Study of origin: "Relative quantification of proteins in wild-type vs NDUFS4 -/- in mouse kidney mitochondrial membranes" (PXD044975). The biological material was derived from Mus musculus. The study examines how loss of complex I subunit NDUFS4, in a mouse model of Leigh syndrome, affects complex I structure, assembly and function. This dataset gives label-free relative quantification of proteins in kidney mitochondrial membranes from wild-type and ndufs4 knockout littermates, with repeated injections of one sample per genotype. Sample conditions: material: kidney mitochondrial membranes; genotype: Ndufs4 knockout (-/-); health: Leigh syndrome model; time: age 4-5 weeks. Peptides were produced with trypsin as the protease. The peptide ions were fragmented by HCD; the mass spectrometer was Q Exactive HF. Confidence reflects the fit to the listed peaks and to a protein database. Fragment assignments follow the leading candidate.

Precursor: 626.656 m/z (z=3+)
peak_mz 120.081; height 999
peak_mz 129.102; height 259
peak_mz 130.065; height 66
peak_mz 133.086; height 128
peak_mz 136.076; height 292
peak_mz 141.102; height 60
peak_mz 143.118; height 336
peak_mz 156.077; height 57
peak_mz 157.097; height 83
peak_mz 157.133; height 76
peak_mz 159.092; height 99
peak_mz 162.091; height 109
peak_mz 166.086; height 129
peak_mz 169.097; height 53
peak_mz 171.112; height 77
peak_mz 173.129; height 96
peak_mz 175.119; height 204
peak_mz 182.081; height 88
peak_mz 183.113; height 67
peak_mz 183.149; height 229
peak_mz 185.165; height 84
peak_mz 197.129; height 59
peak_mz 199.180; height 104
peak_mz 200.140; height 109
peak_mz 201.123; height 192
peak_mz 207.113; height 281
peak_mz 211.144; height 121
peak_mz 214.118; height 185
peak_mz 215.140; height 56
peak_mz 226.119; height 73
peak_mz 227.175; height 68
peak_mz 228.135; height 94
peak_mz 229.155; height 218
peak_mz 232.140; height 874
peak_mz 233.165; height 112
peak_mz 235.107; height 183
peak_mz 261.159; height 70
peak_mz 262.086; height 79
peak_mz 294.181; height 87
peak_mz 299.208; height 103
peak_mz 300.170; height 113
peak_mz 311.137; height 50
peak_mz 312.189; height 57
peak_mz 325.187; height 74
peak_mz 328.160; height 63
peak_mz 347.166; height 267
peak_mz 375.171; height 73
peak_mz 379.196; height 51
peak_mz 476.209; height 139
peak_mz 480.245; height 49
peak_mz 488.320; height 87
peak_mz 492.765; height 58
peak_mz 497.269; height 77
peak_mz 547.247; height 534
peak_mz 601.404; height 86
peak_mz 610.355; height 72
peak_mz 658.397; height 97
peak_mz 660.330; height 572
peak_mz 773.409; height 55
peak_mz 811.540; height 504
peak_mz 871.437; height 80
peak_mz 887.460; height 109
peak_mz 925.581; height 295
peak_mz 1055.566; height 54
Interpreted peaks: y1 +R 175.119, y2 +G 232.140, y3 +N[+0.9840] 347.166, y4 +E 476.209, y5 +A 547.247, y6 +L 660.330, y7 +L 773.409, y8 +N 887.460, b2 +FS 235.107, a2 207.113, internal-PL-CO 183.149, internal-LT-H2O 197.129, internal-LL-CO 199.180, internal-NL-CO 200.140, internal-PL 211.144, internal-LT 215.140, internal-LL 227.175, internal-NL 228.135, internal-M[+15.9949]N 262.086, internal-PLT-H2O 294.181, internal-PLT 312.189, internal-NLM[+15.9949] 375.171, internal-PLTAN 497.269, internal-PLTANL 610.355, F immonium 120.081
Possible identities:
- FSPLTANLM[+15.9949]NLLAEN[+0.9840]GR 90%
PTMs: oxidation on M9 and deamidation on N15
Formula: C81H132N22O27S
Matched intensity: 54%
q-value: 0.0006
Protein's organism: Mus musculus
Residues whose order the peaks leave open: F1-S2, P3-M9